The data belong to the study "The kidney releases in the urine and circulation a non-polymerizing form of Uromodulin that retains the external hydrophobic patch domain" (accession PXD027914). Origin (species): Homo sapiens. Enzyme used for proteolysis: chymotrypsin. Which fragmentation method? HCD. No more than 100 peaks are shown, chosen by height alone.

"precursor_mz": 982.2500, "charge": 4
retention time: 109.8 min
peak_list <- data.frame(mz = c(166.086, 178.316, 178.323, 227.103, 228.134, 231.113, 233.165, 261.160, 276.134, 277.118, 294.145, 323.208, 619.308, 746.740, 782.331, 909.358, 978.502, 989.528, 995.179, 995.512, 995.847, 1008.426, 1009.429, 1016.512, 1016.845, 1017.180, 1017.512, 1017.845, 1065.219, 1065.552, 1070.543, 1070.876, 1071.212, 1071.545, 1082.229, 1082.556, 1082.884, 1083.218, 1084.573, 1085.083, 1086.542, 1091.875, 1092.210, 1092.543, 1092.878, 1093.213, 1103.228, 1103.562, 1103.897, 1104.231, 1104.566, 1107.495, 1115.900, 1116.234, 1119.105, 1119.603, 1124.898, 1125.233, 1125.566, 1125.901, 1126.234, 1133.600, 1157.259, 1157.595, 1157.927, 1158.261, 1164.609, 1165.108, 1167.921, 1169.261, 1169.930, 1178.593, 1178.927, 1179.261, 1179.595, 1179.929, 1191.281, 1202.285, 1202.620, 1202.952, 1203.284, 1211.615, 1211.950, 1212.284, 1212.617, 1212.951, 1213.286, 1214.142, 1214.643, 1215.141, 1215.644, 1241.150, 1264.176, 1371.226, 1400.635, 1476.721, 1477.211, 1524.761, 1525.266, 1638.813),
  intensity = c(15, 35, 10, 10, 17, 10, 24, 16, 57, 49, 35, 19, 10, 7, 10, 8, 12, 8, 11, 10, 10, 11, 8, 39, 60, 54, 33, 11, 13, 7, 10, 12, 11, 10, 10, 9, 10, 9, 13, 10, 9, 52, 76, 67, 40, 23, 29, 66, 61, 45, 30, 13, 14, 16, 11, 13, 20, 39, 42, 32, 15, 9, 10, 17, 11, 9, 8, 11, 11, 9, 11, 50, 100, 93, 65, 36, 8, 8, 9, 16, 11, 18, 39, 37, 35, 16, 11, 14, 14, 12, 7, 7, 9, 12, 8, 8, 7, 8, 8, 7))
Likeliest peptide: LFPPKPKDTLM(+15.99)ISRTPEVTC(+57.02)VVVDVSHEDPEVQF (prob. 0.90)
Modified residues: oxidation on M11 and carbamidomethylation on C20; Calculated mass: 3924.9642 Da; Precursor error: +1.7 ppm; Explained intensity: 42%; Backbone bonds with an ion: 8 of 33; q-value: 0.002; Precursor neutral mass: 3924.971 Da; Order taken from the database: L1-F2, P3-C20, V23-D29, P30-E31
Peak annotations: 166.086 -> y1, 294.145 -> y2, 619.308 -> y5, 1400.635 -> y12, 261.160 -> b2, 1164.609 -> b20^2, 1214.142 -> b21^2, 1103.228 -> b29^3, 1178.593 -> b31^3, 1211.615 -> b32^3, 276.134 -> y2-H2O, 277.118 -> y2-NH3, 233.165 -> a2, 323.208 -> int. PPK, 1103.562 -> b29^3 13C, 1103.897 -> b29^3 13C2, 1104.231 -> b29^3 13C3, 1165.108 -> b20^2 13C, 1178.927 -> b31^3 13C, 1179.261 -> b31^3 13C2, 1179.595 -> b31^3 13C3, 1211.950 -> b32^3 13C, 1212.284 -> b32^3 13C2, 1212.617 -> b32^3 13C3, 1214.643 -> b21^2 13C, 1215.141 -> b21^2 13C2, 1215.644 -> b21^2 13C3